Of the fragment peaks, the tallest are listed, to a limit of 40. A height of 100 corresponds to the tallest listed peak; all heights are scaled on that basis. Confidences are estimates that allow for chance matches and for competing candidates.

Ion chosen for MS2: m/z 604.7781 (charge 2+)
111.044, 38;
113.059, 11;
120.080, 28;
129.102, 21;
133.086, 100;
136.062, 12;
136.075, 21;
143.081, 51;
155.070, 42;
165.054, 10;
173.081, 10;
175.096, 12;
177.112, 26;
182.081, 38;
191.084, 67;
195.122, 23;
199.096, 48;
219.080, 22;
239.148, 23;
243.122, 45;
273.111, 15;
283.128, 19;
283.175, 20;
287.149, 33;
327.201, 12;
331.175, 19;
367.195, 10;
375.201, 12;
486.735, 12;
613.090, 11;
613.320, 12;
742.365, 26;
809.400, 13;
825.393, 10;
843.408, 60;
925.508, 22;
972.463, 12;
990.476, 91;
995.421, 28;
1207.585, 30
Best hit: SMFTEKTTTY (secure)
Modified residues: none
Precursor error: -1.2 ppm
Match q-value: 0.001
Protein's organism: Homo sapiens
Residues the ladder does not order: S1-M2, K6-T8
Annotation:
990.476 → y8
191.084 → a2
843.408 → y7
182.081 → y1
120.080 → immonium F
742.365 → y6
219.080 → b2
136.075 → immonium Y
283.128 → y2
613.320 → y5
972.463 → y8-H2O
486.735 → y8-H2O^2

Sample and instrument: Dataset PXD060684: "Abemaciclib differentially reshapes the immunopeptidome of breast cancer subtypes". Taxon: Homo sapiens. Sample conditions: strain: CAMA-1; material: cell line; health: breast adenocarcinoma (HR+); treatment: abemaciclib. These peptides were analyzed without prior protease digestion. The instrument was LTQ FT.